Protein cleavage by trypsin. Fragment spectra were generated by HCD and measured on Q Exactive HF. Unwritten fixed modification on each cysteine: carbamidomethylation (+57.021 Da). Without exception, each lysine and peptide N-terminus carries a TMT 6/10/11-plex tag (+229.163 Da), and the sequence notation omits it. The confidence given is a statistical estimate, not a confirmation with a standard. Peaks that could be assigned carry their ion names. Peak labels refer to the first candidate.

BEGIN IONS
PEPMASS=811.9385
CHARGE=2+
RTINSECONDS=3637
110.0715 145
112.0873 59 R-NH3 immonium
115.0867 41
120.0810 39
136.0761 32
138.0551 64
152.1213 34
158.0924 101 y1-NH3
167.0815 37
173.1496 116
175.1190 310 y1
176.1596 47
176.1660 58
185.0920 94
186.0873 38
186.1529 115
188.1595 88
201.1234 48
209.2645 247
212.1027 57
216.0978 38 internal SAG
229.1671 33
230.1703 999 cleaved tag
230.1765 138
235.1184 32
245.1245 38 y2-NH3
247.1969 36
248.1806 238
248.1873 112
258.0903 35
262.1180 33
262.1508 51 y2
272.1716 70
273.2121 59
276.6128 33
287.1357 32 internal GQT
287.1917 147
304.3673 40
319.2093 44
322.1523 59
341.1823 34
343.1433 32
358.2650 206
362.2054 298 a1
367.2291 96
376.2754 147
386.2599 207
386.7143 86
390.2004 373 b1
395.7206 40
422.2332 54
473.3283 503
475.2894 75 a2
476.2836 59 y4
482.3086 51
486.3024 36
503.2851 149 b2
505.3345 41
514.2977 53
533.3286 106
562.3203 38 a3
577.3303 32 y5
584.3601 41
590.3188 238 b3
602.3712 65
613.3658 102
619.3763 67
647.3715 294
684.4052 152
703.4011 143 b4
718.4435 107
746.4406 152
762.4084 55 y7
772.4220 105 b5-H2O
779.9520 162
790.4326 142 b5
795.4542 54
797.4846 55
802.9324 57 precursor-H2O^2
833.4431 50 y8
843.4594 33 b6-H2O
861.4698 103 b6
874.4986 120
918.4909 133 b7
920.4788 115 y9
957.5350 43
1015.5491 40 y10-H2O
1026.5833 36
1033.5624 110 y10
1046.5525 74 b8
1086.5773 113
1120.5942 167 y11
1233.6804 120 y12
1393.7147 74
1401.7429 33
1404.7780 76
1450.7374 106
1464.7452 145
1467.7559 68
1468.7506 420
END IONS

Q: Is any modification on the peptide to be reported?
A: None to report.

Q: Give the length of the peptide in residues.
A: A total of 13 residues.

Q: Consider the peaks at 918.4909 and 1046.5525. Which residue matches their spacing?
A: Gap 128.0616: glutamine (Q), residue mass 128.0586.

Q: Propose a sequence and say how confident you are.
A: CLSLSAGQTTLSR - confident

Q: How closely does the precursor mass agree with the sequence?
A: The mass error is -2.2 ppm, as the calculated m/z is 811.9403.

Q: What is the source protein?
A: Mini-chromosome maintenance complex-binding protein (MCMBP, Q9BTE3), residues 602 to 614.

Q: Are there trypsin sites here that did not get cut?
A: None.

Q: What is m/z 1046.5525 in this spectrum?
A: m/z 1046.5525 = b8; the first 8 residues (CLSLSAGQ), charge 1+.